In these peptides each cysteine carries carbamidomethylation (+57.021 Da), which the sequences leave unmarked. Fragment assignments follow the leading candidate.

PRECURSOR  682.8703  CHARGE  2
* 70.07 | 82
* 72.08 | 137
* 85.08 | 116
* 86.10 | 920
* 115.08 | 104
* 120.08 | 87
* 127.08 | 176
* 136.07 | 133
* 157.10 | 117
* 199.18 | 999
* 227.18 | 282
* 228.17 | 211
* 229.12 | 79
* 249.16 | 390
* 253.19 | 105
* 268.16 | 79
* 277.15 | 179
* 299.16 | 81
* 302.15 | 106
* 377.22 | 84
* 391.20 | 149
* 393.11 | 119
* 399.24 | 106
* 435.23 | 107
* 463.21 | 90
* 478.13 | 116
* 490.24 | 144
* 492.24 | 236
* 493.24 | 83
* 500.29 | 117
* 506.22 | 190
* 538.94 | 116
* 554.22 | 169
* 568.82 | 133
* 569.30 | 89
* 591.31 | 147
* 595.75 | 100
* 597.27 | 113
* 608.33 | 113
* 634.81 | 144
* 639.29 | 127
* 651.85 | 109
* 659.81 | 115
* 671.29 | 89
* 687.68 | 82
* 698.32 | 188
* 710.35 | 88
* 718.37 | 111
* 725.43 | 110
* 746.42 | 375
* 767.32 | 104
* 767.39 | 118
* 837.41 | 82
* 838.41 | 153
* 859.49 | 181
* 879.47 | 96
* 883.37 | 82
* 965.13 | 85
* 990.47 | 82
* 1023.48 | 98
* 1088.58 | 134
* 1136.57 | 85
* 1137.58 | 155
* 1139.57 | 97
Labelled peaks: 746.42 (y6), 859.49 (y7 +L), 1088.58 (y9 +ND), 277.15 (b2 +YL), 391.20 (b3 +N), 506.22 (b4 +D), 249.16 (a2), 70.07 (immonium P), 72.08 (immonium V), 86.10 (immonium L/I), 120.08 (immonium F), 136.07 (immonium Y)
Suggested sequence: YLNDLPVLDFR, 90%
Formula: C64H97N15O18 | Calculated mass: 1363.7136 Da | Explained intensity: 30% | Bonds covered: 4 of 10 | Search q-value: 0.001 | Precursor neutral mass: 1363.726 Da

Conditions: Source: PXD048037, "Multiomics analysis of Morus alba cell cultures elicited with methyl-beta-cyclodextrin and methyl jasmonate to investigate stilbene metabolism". Source organism: Morus alba. Lyophilized cells washed, phenol protein extraction, methanol/ammonium acetate precipitation, trypsin digestion, C18 cleanup; Agilent 1290 UHPLC with AdvanceBio Peptide mapping column, 3-40% ACN gradient, 6550 iFunnel Q-TOF, Auto MS/MS top 20, label-free. Sample details: material: suspension culture cells; extract: total protein, phenol extraction, tryptic digest. Protease for the digest: trypsin. Fragment spectra were generated by CID and measured on 6550 iFunnel Q-TOF LC/MS.